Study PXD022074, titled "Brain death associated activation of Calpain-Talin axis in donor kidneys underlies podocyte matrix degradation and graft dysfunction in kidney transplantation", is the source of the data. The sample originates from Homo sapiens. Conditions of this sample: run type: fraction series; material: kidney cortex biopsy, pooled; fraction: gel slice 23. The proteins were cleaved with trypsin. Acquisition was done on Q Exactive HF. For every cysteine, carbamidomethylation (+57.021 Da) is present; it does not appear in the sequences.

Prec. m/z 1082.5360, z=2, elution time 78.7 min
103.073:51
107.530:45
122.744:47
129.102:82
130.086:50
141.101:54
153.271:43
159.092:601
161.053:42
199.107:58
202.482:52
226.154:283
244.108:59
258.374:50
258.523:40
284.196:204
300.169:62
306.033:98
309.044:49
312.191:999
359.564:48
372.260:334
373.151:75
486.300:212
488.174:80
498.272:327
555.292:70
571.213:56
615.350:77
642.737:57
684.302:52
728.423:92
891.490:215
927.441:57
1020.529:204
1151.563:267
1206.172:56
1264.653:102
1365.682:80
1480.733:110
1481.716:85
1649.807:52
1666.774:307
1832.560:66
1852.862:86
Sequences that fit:
1) [+27.9949]-GIIWGEDTLMEYLENPKK [fairly confident]
Modifications: formylation on the N-terminus | Intensity explained: 82% | Bond coverage: 14 of 17 | Protein match: Cytochrome c (CYCS, P99999) | Taxon: Homo sapiens | Neutral mass: 2163.057 Da | Order not shown by the fragments: G1-I2, P16-K18
Interpreted peaks:
- 312.19: b3
- 159.09: Imm-W
- 372.26: y3
- 498.27: b4
- 1666.77: y14
- 226.15: int(PK)
- 1151.56: y9
- 891.49: y7
- 486.30: y4
- 1020.53: y8
- 284.20: a3
- 1480.73: y12
- 1264.65: y10
- 728.42: y6
- 1852.86: y15
- 129.10: y1-18
- 488.17: int(WGED)
- 1365.68: y11
- 615.35: y5
- 373.15: int(WGE)
- 555.29: b5
- 300.17: int(IW)
- 244.11: int(WG)
- 199.11: b2
- 130.09: y1-17